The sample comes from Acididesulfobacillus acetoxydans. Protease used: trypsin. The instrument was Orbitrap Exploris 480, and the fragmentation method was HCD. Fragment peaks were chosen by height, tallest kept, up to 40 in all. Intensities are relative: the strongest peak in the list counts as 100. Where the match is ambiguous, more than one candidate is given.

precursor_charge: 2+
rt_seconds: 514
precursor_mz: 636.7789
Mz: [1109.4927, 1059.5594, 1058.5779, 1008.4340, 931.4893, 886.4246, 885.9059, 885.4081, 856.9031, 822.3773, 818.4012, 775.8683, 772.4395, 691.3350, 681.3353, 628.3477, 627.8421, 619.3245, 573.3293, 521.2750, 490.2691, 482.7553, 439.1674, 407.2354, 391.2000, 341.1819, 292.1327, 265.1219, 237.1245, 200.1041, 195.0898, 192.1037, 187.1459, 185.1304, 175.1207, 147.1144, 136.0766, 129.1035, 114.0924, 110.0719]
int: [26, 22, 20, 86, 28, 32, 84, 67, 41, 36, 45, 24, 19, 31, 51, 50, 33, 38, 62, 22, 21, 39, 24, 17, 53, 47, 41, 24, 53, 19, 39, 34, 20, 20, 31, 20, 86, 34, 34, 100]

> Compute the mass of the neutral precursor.
With 1.00728 as the proton mass, (m/z − 1.00728) × 2 = 1271.543 Da.

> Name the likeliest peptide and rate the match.
YTGEMNTEEAK
Assignment confidence: 0.99

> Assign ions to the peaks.
129.1035 y1-H2O; 136.0766 imm Y; 147.1144 y1; 237.1245 a2; 265.1219 b2; 691.3350 y6; 822.3773 y7; 1109.4927 y10

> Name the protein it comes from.
Mycofactocin maturase MftC (DEACI_2419, A0A8S0WYZ7), residues 63 to 73.

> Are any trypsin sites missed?
No site was missed.

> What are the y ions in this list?
y1, y6, y7 and y10.